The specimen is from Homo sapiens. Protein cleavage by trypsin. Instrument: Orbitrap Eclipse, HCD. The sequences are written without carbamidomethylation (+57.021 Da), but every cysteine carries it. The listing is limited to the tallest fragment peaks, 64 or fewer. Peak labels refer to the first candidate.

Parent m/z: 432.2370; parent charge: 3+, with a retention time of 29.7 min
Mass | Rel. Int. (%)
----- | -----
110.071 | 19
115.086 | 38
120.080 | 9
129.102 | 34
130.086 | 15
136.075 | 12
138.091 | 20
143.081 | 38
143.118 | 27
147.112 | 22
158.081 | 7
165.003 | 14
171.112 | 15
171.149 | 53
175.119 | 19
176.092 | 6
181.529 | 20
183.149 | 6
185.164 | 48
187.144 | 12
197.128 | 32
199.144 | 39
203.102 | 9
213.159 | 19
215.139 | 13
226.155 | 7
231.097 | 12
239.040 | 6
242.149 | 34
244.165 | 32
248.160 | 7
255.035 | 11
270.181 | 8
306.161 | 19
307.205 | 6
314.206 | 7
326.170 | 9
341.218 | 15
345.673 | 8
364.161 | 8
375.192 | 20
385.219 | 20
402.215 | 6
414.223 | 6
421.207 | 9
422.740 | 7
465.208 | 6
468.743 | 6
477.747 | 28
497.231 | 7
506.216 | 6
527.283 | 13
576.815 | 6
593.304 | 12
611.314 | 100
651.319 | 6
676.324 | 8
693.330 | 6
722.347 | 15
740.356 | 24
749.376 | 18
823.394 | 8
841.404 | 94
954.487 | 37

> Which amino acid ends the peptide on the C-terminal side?
Lysine, i.e. K.

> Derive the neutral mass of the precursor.
Computed: 1293.689 Da. Method: (m/z − 1.00728) × 3.

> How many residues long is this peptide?
Length: 12 residues.

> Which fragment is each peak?
- y(1) +K, 147.11
- y(2) +T, 248.16
- y(3) +H, 385.22
- y(5) +PE, 611.31
- y(5)++, 306.16
- y(6) +E, 740.36
- y(7) +T, 841.40
- y(7)++, 421.21
- y(8) +I, 954.49
- y(8)++, 477.75
- y(9)++ +V, 527.28
- y(10)++ +V, 576.82
- b(2) +AA, 143.08
- b(3) +V, 242.15
- b(4) +V, 341.22
- y(1)-H2O, 129.10
- y(1)-NH3, 130.09
- y(4)-NH3, 497.23
- y(5)-H2O, 593.30
- y(6)-H2O, 722.35
- y(7)-H2O, 823.39
- y(8)-H2O++, 468.74
- a(2), 115.09
- internal AV-CO, 143.12
- internal AV, 171.11
- internal VV-CO, 171.15
- internal VI-CO, 185.16
- internal IT-CO, 187.14
- internal IT-H2O, 197.13
- internal VV, 199.14
- internal TE-CO, 203.10
- internal VI, 213.16
- internal IT, 215.14
- internal TE, 231.10
- internal AVV, 270.18
- internal VIT, 314.21
- internal PEH, 364.16
- internal PEHT, 465.21
- immonium H, 110.07

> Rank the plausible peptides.
AAVVITEPEHTK
Estimated confidence: 99%
Could also be: none found

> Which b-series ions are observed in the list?
b2, b3 and b4.

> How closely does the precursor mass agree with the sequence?
Theoretical m/z = 432.2382, thus error = -2.8 ppm.

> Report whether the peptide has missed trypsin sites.
No.

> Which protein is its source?
Protein RCC2 (RCC2, Q9P258), residues 81 to 92.